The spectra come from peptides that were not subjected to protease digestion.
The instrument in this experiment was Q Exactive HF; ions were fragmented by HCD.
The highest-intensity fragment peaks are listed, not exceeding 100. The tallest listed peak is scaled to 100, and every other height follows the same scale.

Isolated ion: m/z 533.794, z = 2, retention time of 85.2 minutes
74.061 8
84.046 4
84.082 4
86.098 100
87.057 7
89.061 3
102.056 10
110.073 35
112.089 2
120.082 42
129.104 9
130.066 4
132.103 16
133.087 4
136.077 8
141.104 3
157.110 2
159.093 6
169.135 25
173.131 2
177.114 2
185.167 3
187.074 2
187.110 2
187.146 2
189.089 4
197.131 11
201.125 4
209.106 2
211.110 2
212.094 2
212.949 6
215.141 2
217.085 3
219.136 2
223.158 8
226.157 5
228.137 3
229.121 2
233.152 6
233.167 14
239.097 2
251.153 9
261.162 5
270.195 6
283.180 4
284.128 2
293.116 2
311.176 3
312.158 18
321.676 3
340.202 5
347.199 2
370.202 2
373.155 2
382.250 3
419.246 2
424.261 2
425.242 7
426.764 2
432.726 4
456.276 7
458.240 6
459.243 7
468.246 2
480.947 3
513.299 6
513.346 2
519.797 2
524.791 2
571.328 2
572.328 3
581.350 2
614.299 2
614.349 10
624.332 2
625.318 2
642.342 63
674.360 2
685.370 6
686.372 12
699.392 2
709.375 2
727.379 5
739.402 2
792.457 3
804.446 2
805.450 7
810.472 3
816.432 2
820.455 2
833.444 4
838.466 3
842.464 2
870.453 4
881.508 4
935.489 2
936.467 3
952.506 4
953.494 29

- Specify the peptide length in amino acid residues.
  Length: 9 residues.

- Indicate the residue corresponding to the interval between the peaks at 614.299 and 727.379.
  Taking the difference yields 113.080, in agreement with leucine or isoleucine (L/I), residue mass 113.084.

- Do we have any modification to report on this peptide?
  No, none to report.

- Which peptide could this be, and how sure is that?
  HLFDTLHAL
Posterior probability: 95%

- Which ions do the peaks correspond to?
  * 74.06 = imm. T
* 86.10 = imm. L/I
* 110.07 = imm. H
* 120.08 = imm. F
* 132.10 = y1+
* 223.16 = a2+
* 251.15 = b2+
* 340.20 = y3+
* 432.73 = b7++
* 459.24 = b8-H2O++
* 468.25 = b8++
* 524.79 = prec-H2O++
* 614.30 = b5+
* 699.39 = a6+
* 709.38 = b6-H2O+
* 727.38 = b6+
* 816.43 = y7+
* 935.49 = b8+